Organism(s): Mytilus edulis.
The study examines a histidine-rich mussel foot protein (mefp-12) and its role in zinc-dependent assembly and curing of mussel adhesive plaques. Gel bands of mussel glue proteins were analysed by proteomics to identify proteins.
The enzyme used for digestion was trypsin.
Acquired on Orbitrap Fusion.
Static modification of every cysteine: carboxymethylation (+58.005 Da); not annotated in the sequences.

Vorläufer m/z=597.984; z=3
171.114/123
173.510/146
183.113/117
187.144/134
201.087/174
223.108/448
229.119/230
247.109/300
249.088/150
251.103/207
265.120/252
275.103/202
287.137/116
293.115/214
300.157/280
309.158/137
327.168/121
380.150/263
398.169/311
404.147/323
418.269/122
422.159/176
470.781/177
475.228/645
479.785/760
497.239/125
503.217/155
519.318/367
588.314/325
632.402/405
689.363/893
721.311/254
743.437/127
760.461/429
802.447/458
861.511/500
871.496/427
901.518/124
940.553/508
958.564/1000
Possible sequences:
1. EYEVEAIPTQITTGLK [99%]
Formula: C80H130N18O28 | Theoretical neutral mass: 1790.9302 Da | Matched intensity: 58% | Bond coverage: 9 of 15 | Source protein: Uncharacterized protein (MEDL_7520, A0A8S3QCA1) | Observed mass: 1790.930 Da | Stretches of unproven order: E1-Y2, V4-A6, T13-K16
Assigned peaks: 171.114 = internal GL, 201.087 = internal EA, 229.119 = internal EV, 265.120 = a_2, 275.103 = b_2-H2O, 293.115 = b_2, 300.157 = internal VEA, 309.158 = internal PTQ-H2O, 327.168 = internal PTQ, 404.147 = b_3-H2O, 418.269 = y_4, 422.159 = b_3, 470.781 = y_9-H2O 2+, 479.785 = y_9 2+, 503.217 = b_4-H2O, 519.318 = y_5, 632.402 = y_6, 721.311 = b_6, 743.437 = y_7-NH3, 760.461 = y_7, 861.511 = y_8, 940.553 = y_9-H2O, 958.564 = y_9